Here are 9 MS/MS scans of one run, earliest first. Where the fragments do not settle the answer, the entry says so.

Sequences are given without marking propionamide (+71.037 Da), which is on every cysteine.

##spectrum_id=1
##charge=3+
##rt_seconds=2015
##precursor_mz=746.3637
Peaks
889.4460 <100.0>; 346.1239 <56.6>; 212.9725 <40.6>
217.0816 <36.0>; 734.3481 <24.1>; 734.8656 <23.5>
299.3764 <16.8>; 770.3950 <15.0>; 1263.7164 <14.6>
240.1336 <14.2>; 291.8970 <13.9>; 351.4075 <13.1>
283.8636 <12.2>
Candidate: TDELPAAAPADSAREPSPQAGGK with an M+1 precursor - about even, 60%
Interpreted peaks: 889.45 y19 2+, 346.12 b3, 217.08 b2, 240.13 internal-PAA

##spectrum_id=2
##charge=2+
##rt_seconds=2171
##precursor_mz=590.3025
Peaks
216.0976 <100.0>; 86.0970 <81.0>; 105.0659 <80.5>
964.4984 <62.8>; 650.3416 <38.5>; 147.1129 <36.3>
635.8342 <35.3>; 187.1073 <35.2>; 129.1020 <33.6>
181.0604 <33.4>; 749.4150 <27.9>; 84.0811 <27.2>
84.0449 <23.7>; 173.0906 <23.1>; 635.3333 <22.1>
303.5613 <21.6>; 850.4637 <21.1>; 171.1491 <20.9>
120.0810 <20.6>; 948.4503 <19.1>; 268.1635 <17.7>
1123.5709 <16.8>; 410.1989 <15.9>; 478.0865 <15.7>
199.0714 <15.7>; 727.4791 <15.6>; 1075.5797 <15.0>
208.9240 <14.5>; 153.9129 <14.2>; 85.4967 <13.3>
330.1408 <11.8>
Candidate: SQNTVW[+31.9898]SVVK - highly likely, 85%
Mods: dioxidation on W6 | Molecular formula: C51H82N14O18 | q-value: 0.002
Interpreted peaks: 216.10 b2, 964.50 y8, 650.34 y5, 147.11 y1, 129.10 y1-H2O, 749.42 y6, 84.08 immonium K-NH3, 84.04 immonium Q-NH3, 850.46 y7, 199.07 b2-NH3, 330.14 b3

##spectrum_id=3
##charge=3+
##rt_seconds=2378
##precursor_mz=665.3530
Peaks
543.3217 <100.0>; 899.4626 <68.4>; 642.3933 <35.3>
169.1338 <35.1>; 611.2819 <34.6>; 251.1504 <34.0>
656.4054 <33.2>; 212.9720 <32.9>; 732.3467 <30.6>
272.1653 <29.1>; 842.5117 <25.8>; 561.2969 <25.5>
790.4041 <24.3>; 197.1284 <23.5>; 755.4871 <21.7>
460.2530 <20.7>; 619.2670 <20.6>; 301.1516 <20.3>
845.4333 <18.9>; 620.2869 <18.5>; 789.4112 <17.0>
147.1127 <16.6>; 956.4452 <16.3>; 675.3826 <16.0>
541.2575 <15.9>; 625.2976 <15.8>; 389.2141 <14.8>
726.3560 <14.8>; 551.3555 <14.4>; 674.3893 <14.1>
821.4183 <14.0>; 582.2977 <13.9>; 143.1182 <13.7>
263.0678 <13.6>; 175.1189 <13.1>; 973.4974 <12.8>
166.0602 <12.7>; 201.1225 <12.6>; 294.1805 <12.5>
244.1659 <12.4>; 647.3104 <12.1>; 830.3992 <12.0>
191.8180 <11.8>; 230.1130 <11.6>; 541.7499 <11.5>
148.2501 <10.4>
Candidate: PVGGRDPGSGSGGASLVPAVTR - highly likely, 90%
Mods: none | Molecular formula: C83H140N28O29 | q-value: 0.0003 | Protein's organism: Bos taurus | Termini: one end was not made by the enzyme
Interpreted peaks: 543.32 y5, 899.46 y20 2+, 642.39 y6, 169.13 a2, 611.28 b15-H2O 2+, 272.17 y5 2+, 842.51 y8, 197.13 b2, 755.49 y7, 620.29 b15 2+, 541.26 b13 2+, 726.36 b17 2+, 582.30 b6, 175.12 y1, 201.12 internal-SL

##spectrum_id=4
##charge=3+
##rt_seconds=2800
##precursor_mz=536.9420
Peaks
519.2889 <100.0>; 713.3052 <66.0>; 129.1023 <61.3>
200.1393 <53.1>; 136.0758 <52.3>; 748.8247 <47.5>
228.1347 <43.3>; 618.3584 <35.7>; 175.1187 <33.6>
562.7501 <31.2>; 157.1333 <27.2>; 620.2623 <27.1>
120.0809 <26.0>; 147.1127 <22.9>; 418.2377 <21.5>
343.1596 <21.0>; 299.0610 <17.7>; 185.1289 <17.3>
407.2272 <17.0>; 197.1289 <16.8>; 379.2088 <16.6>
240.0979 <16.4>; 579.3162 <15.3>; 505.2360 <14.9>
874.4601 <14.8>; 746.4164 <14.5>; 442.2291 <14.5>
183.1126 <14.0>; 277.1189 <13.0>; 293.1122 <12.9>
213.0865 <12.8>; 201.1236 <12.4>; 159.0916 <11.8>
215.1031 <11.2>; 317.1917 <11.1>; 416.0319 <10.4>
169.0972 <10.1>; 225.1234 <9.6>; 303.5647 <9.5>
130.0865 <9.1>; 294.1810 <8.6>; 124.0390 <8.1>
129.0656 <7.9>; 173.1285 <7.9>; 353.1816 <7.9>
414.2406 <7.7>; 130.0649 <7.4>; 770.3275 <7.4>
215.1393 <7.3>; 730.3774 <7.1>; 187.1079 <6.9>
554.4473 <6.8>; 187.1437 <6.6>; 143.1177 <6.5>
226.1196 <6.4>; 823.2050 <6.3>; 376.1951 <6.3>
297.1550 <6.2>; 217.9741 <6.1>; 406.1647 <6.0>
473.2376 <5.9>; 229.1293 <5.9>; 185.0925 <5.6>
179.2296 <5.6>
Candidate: NLDVYEQQVTTAAR with an M+1 precursor - almost certain, 99%
Mods: none | Molecular formula: C68H110N20O25 | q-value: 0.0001 | Protein's organism: Bos taurus
Interpreted peaks: 519.29 y5, 200.14 a2, 136.08 immonium Y, 228.13 b2, 618.36 y6, 175.12 y1, 418.24 y4, 343.16 b3, 874.46 y8, 746.42 y7, 442.23 b4, 317.19 y3, 229.13 y2-NH3

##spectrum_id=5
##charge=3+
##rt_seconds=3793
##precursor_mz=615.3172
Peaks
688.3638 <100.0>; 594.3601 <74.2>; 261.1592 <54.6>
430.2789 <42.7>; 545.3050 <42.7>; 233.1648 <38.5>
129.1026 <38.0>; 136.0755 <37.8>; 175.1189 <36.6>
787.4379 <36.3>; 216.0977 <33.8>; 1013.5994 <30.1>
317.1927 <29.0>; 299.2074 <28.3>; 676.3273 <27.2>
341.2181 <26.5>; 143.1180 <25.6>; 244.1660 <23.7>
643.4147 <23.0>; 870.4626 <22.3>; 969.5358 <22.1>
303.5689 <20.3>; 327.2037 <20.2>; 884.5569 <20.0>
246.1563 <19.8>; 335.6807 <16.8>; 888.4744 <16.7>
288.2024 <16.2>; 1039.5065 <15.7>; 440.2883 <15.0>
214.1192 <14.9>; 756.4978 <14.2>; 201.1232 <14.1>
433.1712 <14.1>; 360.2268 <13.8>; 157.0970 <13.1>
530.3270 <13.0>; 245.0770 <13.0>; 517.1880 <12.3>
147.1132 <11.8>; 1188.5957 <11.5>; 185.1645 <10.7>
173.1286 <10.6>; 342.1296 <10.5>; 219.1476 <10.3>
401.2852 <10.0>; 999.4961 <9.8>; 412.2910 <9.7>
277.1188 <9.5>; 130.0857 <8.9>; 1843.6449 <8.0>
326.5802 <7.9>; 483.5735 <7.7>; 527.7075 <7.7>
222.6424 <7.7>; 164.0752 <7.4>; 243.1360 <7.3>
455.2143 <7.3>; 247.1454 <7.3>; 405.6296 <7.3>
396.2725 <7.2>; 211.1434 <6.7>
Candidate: GVGIISEGNETVE[+14.0157]DIAAR - highly likely, 90%
Mods: methylation on E13 | Molecular formula: C77H130N22O30 | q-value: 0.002
Interpreted peaks: 688.36 y6, 430.28 y4, 545.31 y5, 129.10 a2, 175.12 y1, 787.44 y7, 317.19 y3, 299.21 a4, 870.46 y8-H2O, 327.20 b4, 246.16 y2, 335.68 y6-H2O 2+, 888.47 y8, 1039.51 b11-H2O, 440.29 b5, 214.12 b3, 157.10 b2, 1188.60 y11, 412.29 a5

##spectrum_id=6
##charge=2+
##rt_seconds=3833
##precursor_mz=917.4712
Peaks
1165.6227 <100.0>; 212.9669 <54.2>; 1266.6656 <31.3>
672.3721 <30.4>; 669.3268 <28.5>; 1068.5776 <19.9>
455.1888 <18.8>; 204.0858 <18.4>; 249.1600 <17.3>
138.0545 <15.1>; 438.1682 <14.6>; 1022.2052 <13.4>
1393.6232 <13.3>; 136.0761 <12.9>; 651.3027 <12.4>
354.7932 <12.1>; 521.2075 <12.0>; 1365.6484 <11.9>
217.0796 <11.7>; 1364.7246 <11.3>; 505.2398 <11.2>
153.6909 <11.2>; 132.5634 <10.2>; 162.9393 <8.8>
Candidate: DGPNALTPPPTTPE[+14.0157]WVK - less likely, 35%
Interpreted peaks: 1165.62 y10, 1266.67 y11, 672.37 y5, 669.33 b7, 1068.58 y9, 455.19 b5, 438.17 b5-NH3, 651.30 b7-H2O

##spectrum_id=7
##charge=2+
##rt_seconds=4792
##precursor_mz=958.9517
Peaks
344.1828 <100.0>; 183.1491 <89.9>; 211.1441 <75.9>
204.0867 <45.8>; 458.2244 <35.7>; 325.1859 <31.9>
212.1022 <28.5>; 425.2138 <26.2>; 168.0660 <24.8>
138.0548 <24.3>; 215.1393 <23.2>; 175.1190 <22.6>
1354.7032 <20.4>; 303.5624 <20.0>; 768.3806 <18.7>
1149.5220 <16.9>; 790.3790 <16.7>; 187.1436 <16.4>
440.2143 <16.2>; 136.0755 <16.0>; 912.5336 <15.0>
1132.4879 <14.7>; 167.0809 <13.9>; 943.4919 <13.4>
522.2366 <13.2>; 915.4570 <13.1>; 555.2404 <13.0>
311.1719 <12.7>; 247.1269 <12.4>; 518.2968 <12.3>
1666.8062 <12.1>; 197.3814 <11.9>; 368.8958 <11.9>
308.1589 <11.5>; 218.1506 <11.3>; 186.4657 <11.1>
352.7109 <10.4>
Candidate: TLFNQWMNNPNVNPID - highly likely, 90%
Mods: none | Molecular formula: C85H125N23O26S | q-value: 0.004 | Protein's organism: Bos taurus | Termini: one end was not made by the enzyme
Interpreted peaks: 344.18 y3, 458.22 y4, 325.19 internal-NPI, 425.21 internal-NPNV, 215.14 b2, 768.38 y7, 1149.52 b9, 790.38 b6, 187.14 a2, 440.21 y4-H2O, 1132.49 b9-NH3, 311.17 internal-PNV, 247.13 y2

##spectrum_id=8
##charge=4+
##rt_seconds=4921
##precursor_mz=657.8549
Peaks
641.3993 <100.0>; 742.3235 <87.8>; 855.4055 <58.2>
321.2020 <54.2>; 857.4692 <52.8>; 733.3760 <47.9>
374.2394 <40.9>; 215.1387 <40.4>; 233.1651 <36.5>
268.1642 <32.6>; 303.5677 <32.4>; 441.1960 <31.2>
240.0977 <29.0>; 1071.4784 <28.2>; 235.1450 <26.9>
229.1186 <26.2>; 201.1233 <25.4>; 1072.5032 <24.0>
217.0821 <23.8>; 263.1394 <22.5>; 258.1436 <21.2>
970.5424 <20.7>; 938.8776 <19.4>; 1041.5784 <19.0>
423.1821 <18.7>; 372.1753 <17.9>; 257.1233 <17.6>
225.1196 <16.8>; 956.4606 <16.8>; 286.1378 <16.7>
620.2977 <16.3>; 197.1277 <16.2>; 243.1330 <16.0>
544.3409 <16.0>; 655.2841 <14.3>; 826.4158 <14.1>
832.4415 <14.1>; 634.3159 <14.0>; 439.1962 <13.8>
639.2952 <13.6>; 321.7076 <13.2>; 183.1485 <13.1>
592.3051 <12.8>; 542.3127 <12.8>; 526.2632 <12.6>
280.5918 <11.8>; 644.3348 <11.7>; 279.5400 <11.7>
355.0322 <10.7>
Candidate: VYVEELVEQLQQQALSEPAVVQK with an M+1 precursor - highly likely, 90%
Mods: none | Molecular formula: C117H191N29O39 | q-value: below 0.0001 | Protein's organism: Bos taurus
Interpreted peaks: 641.40 y6, 321.20 y6 2+, 857.47 y8, 733.38 b6, 374.24 y3, 268.16 internal-PAV, 235.15 a2, 1072.50 b9-NH3, 263.14 b2, 258.14 y2-NH3, 970.54 y9, 1041.58 y10, 372.18 internal-EEL, 620.30 b5, 544.34 y5, 832.44 b7

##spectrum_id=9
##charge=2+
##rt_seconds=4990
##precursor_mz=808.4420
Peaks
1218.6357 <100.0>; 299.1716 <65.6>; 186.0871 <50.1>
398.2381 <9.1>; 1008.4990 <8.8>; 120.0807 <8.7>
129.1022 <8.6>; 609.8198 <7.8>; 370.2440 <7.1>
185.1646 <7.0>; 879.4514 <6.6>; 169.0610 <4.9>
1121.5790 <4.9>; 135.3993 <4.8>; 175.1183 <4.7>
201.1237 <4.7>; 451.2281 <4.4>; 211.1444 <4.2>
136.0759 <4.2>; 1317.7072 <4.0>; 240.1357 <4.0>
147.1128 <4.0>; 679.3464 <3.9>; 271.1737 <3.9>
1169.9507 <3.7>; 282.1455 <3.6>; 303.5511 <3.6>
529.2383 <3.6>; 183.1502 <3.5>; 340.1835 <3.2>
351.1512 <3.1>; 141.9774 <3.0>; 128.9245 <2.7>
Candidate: GQLVPLETVLDM[+31.9898]LR - highly likely, 90%
Mods: dioxidation on M12 | Molecular formula: C70H122N18O23S | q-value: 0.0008 | Protein's organism: Bos taurus
Interpreted peaks: 1218.64 y10, 299.17 b3, 186.09 b2, 398.24 b4, 1008.50 y8, 609.82 y10 2+, 370.24 a4, 879.45 y7, 169.06 b2-NH3, 1121.58 y9, 175.12 y1, 201.12 internal-TV, 451.23 y3, 211.14 internal-PL, 1317.71 y11, 679.35 y5, 271.17 a3, 282.15 b3-NH3, 183.15 internal-PL-CO, 340.18 internal-PLE

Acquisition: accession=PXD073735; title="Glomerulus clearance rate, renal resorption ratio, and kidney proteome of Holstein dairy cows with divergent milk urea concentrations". Species sampled: Bos taurus. The sample: strain: German Holstein; material: kidney cortex and medulla; medium: total mixed ration, 15% crude protein. The protease used was trypsin. Measurements were performed with Q Exactive HF as the instrument.